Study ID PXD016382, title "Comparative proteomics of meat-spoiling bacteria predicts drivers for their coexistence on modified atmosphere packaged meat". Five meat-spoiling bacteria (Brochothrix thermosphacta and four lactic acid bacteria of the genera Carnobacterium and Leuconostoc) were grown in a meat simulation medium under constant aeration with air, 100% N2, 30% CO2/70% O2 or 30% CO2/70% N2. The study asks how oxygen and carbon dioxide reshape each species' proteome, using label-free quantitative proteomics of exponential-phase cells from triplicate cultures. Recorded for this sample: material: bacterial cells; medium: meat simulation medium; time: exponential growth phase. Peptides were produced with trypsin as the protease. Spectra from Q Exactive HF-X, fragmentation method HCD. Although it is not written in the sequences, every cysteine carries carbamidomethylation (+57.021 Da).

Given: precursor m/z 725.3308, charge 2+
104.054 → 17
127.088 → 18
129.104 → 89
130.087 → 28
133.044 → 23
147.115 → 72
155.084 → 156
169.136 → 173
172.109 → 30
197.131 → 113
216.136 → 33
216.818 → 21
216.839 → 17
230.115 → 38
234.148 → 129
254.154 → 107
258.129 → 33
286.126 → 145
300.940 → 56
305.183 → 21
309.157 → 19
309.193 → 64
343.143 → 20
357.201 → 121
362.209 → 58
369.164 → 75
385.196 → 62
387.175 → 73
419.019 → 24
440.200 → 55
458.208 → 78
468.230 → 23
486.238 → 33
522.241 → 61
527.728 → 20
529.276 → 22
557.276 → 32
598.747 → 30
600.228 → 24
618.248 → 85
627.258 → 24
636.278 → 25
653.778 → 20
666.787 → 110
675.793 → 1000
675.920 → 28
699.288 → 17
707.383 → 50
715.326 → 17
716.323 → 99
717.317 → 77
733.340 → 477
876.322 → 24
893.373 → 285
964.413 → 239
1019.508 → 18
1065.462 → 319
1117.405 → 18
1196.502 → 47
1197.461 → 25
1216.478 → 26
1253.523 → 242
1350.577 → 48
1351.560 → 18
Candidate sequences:
* VPGMTACPNCGASK, 0.99
PTMs: only the fixed ones | Molecular formula: C57H96N18O20S3 | Monoisotopic mass: 1448.6210 Da | Mass error: +17.9 ppm | Backbone bonds with an ion: 12 of 13 | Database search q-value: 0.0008 | Source protein: Large ribosomal subunit protein bL32 (rpmF, A0A1D2KPS4) | Neutral mass: 1448.647 Da | Stretches of unproven order: P8-N9
Peak labels: 675.79 = y13²⁺, 733.34 = y7, 1065.46 = y10, 893.37 = y8, 1253.52 = y12, 964.41 = y9, 169.14 = a2, 155.08 = internal PG, 286.13 = internal PGM, 234.15 = y2, 357.20 = a4, 197.13 = b2, 666.79 = y13-H2O²⁺, 254.15 = b3, 716.32 = prec-H2O²⁺, 129.10 = y1-H2O, 618.25 = internal PGMTAC, 717.32 = b7, 387.18 = internal PGMT, 147.12 = y1, 385.20 = b4, 522.24 = y5, 362.21 = y4, 1350.58 = y13, 1196.50 = y11, 216.14 = y2-H2O, 130.09 = y1-NH3, 468.23 = b5-H2O, 133.04 = imm C(cam), 305.18 = y3, 127.09 = internal PG-CO, 104.05 = imm M, 715.33 = y7-H2O